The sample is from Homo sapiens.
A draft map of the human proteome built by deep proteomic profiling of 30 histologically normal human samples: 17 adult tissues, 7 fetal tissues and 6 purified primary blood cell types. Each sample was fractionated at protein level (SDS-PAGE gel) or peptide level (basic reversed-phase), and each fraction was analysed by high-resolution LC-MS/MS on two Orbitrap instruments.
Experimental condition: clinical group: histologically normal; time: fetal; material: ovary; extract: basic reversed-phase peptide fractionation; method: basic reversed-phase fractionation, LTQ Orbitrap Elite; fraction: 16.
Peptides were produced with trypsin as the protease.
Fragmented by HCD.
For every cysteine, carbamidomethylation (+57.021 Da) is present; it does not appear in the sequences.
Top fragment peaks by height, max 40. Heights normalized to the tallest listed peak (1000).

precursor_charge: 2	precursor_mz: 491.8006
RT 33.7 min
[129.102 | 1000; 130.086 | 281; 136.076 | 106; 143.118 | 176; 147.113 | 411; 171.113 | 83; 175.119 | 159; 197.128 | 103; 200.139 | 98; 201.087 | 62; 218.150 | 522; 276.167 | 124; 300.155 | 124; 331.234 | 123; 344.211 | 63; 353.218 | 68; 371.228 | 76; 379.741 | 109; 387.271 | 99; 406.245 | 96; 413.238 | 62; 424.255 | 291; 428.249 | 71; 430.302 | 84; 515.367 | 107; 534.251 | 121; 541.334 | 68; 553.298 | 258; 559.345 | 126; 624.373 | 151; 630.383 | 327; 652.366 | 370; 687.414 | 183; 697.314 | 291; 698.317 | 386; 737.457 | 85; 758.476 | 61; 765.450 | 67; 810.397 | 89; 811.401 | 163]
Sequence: [Gln->pyro-Glu]-QLKAEVIAK (confidence 0.99)
Modifications: cyclisation to pyroglutamate on the N-terminus; Formula: C45H79N11O13; Theoretical neutral mass: 981.5859 Da; Bond coverage: 7 of 8; Protein match: DNA mismatch repair protein Msh2 (MSH2, P43246)
Peak assignments:
- y1-H2O, 129.102
- y1-NH3, 130.086
- y1, 147.113
- a2, 197.128
- y2-H2O, 200.139
- int(AE), 201.087
- y2, 218.150
- int(AEV), 300.155
- y3, 331.234
- b3, 353.218
- y7-NH3 2+, 371.228
- y7 2+, 379.741
- b4-H2O, 406.245
- int(AEVI), 413.238
- b4, 424.255
- int(KAEV), 428.249
- y4, 430.302
- y5-H2O, 541.334
- b5, 553.298
- y5, 559.345
- a6, 624.373
- y6, 630.383
- b6, 652.366
- a7, 737.457
- y7, 758.476
- b7, 765.450